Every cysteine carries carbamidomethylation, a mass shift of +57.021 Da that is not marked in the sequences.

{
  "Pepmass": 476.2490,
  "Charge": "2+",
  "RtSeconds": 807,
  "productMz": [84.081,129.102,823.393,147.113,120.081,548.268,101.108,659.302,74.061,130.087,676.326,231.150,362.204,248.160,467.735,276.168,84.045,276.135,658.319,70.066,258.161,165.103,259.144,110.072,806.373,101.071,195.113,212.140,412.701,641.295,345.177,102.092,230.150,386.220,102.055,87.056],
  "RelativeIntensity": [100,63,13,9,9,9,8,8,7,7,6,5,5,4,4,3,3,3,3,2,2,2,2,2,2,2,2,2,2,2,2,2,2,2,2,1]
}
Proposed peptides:
1. KFQGENTK (firm)
Chemical formula: C41H66N12O14; Mass error: +1.4 ppm; Intensity explained: 92%; Backbone bonds with an ion: 6 of 7; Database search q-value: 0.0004; Observed mass: 950.483 Da
Peaks accounted for: immonium T = 74.061 | immonium E-H2O = 84.045 | immonium K-NH3 = 84.081 | immonium N = 87.056 | immonium Q = 101.071 | a1 = 101.108 | immonium E = 102.055 | immonium F = 120.081 | y1-H2O = 129.102 | y1-NH3 = 130.087 | y1 = 147.113 | y2-H2O = 230.150 | y2 = 248.160 | b2-H2O = 258.161 | b2-NH3 = 259.144 | b2 = 276.168 | y3-NH3 = 345.177 | y3 = 362.204 | b3-H2O = 386.220 | precursor-NH3++ = 467.735 | y5 = 548.268 | y6-H2O = 658.319 | y6-NH3 = 659.302 | y6 = 676.326 | y7-NH3 = 806.373 | y7 = 823.393

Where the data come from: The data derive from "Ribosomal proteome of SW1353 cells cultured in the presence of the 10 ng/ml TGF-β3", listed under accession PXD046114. Sample origin: Homo sapiens. The study asks whether prolonged TGF-beta stimulation changes ribosome composition in a chondrocytic cell line. SW1353 cells were cultured for 3 days with or without 10 ng/ml TGF-beta, ribosomes were isolated from cytoplasmic fractions over a sucrose cushion, and their proteome was compared by label-free LC-MS/MS (3 control and 3 treated samples). The sample was digested using trypsin. Spectrometer: Q Exactive HF.